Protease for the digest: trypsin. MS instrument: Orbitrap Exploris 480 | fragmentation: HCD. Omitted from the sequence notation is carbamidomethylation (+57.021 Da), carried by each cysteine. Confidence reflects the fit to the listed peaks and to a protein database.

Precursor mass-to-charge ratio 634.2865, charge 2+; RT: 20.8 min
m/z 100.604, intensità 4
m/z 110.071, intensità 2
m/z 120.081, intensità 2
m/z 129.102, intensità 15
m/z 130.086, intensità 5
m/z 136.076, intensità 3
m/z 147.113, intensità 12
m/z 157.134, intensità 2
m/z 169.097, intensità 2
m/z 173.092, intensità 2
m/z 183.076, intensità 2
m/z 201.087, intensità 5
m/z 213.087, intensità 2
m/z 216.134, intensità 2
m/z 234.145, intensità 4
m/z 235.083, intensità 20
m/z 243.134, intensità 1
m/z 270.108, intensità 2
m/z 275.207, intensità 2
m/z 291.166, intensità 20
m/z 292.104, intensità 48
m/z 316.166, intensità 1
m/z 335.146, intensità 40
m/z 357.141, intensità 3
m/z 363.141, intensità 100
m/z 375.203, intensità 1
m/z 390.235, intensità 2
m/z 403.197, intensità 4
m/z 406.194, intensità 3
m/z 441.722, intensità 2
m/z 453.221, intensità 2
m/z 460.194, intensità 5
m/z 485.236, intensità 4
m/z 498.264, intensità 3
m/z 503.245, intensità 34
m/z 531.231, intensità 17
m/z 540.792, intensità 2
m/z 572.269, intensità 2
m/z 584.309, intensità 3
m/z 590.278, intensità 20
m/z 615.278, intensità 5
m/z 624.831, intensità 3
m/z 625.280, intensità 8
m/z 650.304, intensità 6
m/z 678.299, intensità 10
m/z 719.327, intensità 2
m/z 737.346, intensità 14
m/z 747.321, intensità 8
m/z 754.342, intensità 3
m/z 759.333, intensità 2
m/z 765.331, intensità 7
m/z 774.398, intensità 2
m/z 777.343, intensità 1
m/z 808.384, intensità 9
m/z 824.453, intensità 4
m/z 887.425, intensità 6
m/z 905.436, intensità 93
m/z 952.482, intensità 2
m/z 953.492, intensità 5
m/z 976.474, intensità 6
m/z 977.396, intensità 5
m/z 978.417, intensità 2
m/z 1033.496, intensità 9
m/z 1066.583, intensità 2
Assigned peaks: 147.11 -> y1+ +K, 234.15 -> y2+ +S, 291.17 -> y3+ +G, 406.19 -> y4+ +D, 503.25 -> y5+ +P, 590.28 -> y6+ +S, 737.35 -> y7+ +F, 808.38 -> y8+ +A, 905.44 -> y9+ +P, 453.22 -> y9++, 976.47 -> y10+ +A, 1033.50 -> y11+ +G, 235.08 -> b2+ +HN(-17.03), 292.10 -> b3+ +G, 363.14 -> b4+ +A, 460.19 -> b5+ +P, 531.23 -> b6+ +A, 678.30 -> b7+ +F, 765.33 -> b8+ +S, 129.10 -> y1-H2O+, 130.09 -> y1-NH3+, 216.13 -> y2-H2O+, 485.24 -> y5-H2O+, 572.27 -> y6-H2O+, 887.43 -> y9-H2O+, 747.32 -> b8-H2O+, 335.15 -> a4+, 650.30 -> a7+, 625.28 -> prec-H2O++, 169.10 -> internal AP, 213.09 -> internal PD, 270.11 -> internal PDG, 316.17 -> internal PAF, 357.14 -> internal SPDG, 403.20 -> internal PAFS, 615.28 -> internal PAFSPD, 110.07 -> immonium H, 120.08 -> immonium F
Best hit: HN(-17.03)GAPAFSPDGSK
Estimated confidence: 75%